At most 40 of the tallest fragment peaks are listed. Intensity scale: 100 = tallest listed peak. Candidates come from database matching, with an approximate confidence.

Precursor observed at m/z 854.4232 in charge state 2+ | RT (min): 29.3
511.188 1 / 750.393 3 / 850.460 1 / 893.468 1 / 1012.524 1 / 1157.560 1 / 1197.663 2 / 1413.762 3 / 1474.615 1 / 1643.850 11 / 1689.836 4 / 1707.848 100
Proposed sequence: FM[Oxidation]SQ[Deamidated]PLHVAEVFTGK
P(correct): 40%
Also possible: n/a
Measured neutral mass: 1706.832 Da
Annotation: y8 (850.460) | y11 (1197.663) | y13 (1413.762) | b4 (511.188) | prec (1707.848)

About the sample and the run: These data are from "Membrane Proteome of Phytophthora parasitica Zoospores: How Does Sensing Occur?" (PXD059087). Organism(s): Phytophthora nicotianae. Flagella and cell bodies separated, membrane proteins enriched (Mem-PER kit), SDS-PAGE gel bands trypsin-digested, C18 desalted; nanoElute C18 Aurora column, timsTOF Pro, positive DDA-PASEF, PEAKS label-free quantification. The sample: material: zoospore flagella membrane fraction; time: zoospore stage; medium: V8 liquid medium, then 2% water agar for 7 days, zoospores released in water; extract: membrane-enriched (Mem-PER), SDS-PAGE gel band in-gel tryptic digest. The protease here was trypsin. Spectra from timsTOF Pro.